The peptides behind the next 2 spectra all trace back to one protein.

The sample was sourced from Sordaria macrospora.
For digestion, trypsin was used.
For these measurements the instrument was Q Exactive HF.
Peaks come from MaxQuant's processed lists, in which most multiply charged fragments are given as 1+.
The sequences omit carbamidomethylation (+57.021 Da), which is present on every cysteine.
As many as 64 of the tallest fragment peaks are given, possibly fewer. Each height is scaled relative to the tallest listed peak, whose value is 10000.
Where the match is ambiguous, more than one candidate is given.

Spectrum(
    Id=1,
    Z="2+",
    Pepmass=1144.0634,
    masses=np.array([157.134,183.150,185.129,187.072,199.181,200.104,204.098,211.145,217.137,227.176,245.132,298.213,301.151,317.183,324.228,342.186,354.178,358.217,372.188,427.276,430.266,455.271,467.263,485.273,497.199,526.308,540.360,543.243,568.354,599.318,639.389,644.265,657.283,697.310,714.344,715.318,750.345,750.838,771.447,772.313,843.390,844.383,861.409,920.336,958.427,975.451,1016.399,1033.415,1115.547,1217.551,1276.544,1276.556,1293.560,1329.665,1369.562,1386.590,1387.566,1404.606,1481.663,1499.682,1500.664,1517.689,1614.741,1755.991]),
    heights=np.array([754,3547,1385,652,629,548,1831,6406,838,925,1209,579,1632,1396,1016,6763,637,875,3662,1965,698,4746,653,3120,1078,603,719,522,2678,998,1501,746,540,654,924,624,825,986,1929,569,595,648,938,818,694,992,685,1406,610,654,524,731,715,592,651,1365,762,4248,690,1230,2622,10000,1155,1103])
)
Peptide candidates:
1. TAQAINDFNNGEQLPLMILAN (confidence 0.90)
Fragment matches: 204.098 y2, 317.183 y3, 430.266 y4, 771.447 y7, 301.151 b3, 372.188 b4, 485.273 b5, 599.318 b6, 714.344 b7, 861.409 b8, 975.451 b9, 187.072 y2-NH3, 354.178 b4-H2O, 467.263 b5-H2O, 697.310 b7-NH3, 844.383 b8-NH3, 958.427 b9-NH3, 1386.590 b13-NH3, 1499.682 b14-NH3, 298.213 int ILA, 324.228 int LPL, 342.186 int PLM, 358.217 int LMI, 455.271 int LPLM, 568.354 int PLMIL, 639.389 int PLMILA

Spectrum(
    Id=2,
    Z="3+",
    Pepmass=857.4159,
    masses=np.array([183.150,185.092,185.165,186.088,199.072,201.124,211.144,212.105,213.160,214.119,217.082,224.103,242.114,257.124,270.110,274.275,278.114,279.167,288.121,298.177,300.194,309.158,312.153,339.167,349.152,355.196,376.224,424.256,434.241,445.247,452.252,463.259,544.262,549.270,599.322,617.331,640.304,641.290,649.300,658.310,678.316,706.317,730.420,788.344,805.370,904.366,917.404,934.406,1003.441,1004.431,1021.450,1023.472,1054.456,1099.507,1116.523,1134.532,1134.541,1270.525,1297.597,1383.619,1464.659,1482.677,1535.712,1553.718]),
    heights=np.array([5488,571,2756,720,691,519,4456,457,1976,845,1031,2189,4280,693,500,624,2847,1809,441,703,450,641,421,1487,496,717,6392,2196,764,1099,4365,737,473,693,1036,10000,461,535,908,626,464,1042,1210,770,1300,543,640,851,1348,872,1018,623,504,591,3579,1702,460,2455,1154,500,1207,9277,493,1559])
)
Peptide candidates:
1. VLSEDNFESLYNAAASEIPGSPIF (confidence 0.99)
Fragment matches: 279.167 y2, 376.224 y3, 463.259 y4, 617.331 y6, 730.420 y7, 213.160 b2, 300.194 b3, 544.262 b5, 658.310 b6, 805.370 b7, 1021.450 b9, 1134.532 b10, 1297.597 b11, 1482.677 b13, 1553.718 b14, 445.247 y4-H2O, 599.322 y6-H2O, 788.344 b7-NH3, 1003.441 b9-H2O, 1004.431 b9-NH3, 1116.523 b10-H2O, 1464.659 b13-H2O, 1535.712 b14-H2O, 185.165 a2, 183.150 int IP-CO, 185.092 int SP, 186.088 int NA, 199.072 int SE-H2O, 201.124 int LS, 211.144 int IP, 214.119 int AAA, 217.082 int SE, 224.103 int PGS-H2O, 242.114 int PGS, 257.124 int NAA, 270.110 int ASE-H2O, 278.114 int YN, 288.121 int ASE, 298.177 int SPI, 339.167 int PGSP, 349.152 int YNA, 355.196 int IPGS, 452.252 int PGSPI

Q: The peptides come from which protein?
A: Biotin carboxylase (SMACR_09567, A0A8S8ZG96).